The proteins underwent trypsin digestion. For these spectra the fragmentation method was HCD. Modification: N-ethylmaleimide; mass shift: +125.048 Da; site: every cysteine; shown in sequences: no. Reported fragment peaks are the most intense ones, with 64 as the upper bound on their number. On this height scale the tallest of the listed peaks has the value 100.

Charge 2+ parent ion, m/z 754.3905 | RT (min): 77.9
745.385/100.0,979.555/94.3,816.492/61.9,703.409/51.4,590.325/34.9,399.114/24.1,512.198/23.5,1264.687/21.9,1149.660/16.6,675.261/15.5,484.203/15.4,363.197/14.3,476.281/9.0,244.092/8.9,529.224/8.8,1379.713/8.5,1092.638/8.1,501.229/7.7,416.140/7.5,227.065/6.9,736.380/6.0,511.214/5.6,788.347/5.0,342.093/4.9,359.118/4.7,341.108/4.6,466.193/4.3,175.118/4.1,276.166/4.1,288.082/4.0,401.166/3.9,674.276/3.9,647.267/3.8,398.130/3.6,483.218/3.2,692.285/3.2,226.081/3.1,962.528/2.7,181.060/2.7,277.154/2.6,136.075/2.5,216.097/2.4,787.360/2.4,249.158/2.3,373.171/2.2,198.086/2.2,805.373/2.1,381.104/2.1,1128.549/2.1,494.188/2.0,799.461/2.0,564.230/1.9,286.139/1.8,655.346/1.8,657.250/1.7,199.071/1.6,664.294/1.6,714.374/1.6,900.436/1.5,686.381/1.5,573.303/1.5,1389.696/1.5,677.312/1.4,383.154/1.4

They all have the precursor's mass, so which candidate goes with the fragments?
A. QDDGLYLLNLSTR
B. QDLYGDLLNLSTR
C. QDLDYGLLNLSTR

Pick A, QDDGLYLLNLSTR. Matched ions (b and y): 18 for A, 12 for B and 12 for C.

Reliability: confident
Peak identities:
136.075,Imm-Y
175.118,y(1)
216.097,a(2)
226.081,b(2)-H2O
227.065,b(2)-NH3
244.092,b(2)
249.158,internal-LY-CO
276.166,y(2)
277.154,internal-LY
286.139,internal-DGL
288.082,internal-DDG
341.108,b(3)-H2O
342.093,b(3)-NH3
359.118,b(3)
363.197,y(3)
398.130,b(4)-H2O
399.114,b(4)-NH3
401.166,internal-DDGL
416.140,b(4)
476.281,y(4)
501.229,a(5)
511.214,b(5)-H2O
512.198,b(5)-NH3
529.224,b(5)
573.303,y(5)-NH3
590.325,y(5)
664.294,a(6)
674.276,b(6)-H2O
675.261,b(6)-NH3
686.381,y(6)-NH3
692.285,b(6)
703.409,y(6)
745.385,p-H2O^2
787.360,b(7)-H2O
788.347,b(7)-NH3
799.461,y(7)-NH3
805.373,b(7)
816.492,y(7)
900.436,b(8)-H2O
962.528,y(8)-NH3
979.555,y(8)
1092.638,y(9)
1128.549,b(10)-NH3
1149.660,y(10)
1264.687,y(11)
1379.713,y(12)